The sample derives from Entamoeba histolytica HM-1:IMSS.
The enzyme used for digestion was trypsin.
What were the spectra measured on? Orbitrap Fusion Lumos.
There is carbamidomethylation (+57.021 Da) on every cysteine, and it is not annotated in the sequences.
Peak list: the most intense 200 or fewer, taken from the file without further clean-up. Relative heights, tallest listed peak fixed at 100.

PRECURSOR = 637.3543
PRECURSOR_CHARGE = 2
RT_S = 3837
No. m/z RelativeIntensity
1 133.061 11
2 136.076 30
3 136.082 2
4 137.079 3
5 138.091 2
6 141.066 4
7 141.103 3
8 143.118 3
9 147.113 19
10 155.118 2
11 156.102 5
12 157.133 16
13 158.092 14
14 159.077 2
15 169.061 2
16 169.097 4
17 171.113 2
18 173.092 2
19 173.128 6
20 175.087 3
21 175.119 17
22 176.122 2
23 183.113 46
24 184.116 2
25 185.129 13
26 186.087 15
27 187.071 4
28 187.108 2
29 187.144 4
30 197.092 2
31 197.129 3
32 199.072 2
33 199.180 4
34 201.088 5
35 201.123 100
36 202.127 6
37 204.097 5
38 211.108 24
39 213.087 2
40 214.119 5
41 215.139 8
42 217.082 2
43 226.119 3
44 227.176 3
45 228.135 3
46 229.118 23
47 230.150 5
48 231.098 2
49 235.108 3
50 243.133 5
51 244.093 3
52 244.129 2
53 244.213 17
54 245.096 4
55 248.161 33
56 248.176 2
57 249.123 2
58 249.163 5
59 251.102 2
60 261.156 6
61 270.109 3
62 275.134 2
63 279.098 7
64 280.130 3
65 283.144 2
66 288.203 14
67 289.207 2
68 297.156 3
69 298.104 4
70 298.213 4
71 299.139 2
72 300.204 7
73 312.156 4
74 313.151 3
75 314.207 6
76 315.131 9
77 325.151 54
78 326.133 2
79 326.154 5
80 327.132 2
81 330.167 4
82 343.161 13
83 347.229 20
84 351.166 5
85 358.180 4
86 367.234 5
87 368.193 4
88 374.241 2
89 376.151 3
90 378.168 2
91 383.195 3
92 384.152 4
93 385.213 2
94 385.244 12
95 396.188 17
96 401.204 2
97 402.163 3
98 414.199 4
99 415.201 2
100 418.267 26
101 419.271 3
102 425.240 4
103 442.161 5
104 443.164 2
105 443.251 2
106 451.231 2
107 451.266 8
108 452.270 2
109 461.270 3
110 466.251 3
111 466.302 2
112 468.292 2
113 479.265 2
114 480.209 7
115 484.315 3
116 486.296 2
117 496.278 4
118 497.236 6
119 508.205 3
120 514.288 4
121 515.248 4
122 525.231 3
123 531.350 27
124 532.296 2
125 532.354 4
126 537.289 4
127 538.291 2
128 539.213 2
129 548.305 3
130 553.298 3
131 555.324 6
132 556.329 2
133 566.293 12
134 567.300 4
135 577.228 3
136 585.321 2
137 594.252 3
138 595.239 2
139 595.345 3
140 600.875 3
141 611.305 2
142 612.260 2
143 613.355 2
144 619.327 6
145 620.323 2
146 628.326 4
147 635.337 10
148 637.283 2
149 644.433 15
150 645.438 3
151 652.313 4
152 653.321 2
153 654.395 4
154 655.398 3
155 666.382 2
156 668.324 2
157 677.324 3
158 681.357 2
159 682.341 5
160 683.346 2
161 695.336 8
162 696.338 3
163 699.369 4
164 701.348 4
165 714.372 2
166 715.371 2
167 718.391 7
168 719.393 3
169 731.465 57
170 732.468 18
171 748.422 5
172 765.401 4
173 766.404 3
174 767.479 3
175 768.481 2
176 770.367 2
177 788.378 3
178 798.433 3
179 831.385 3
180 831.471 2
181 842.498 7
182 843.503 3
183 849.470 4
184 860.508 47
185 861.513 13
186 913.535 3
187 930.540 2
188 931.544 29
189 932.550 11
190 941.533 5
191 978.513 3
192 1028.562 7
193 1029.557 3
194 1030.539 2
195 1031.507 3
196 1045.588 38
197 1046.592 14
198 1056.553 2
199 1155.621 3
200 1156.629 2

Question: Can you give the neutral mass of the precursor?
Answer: 1272.694 Da; that is (m/z − 1.00728) times 2.

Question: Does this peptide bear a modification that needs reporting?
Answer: None.

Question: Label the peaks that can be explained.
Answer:
143.118: internal-AV-CO
147.113: y1
157.133: internal-LA-CO
158.092: internal-NA-CO
171.113: internal-AV
173.092: internal-AE-CO
185.129: internal-LA
186.087: internal-NA
199.072: internal-ES-H2O
199.180: internal-IL-CO
201.088: internal-AE
201.123: a2
202.127: a2 iso1
211.108: b2-H2O
214.119: internal-VN
217.082: internal-ES
227.176: internal-IL
229.118: b2
230.150: y2-H2O
248.161: y2
249.163: y2 iso1
298.213: internal-ILA
312.156: internal-ESI-H2O
314.207: y6-NH3 2+
315.131: internal-NAE
325.151: b3-H2O
326.133: b3-NH3
326.154: b3-H2O iso1
330.167: internal-ESI
343.161: b3
347.229: y3
385.244: internal-SILA
396.188: b4-H2O
401.204: internal-AESI
402.163: internal-NAES
414.199: b4
415.201: b4 iso1
418.267: y4
419.271: y4 iso1
443.251: internal-ESIL
514.288: y10-H2O 2+
525.231: b5-H2O
531.350: y5
532.354: y5 iso1
612.260: b6-H2O
644.433: y6
645.438: y6 iso1
731.465: y7
732.468: y7 iso1
842.498: y8-H2O
843.503: y8-H2O iso1
860.508: y8
861.513: y8 iso1
913.535: y9-H2O
931.544: y9
932.550: y9 iso1
1028.562: y10-NH3
1029.557: y10-NH3 iso1
1045.588: y10
1046.592: y10 iso1

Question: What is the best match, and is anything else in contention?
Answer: EVNAESILAVTK, almost certain, 99%
Likely also present: SKENELSFETLSSSLNK/3 at m/z 638.32, with y2 261.156, y3 374.241, y4 461.270, y5 548.305, y6 635.337, b6 701.348, y7 748.422, b7 788.378, y8 849.470, y9 978.513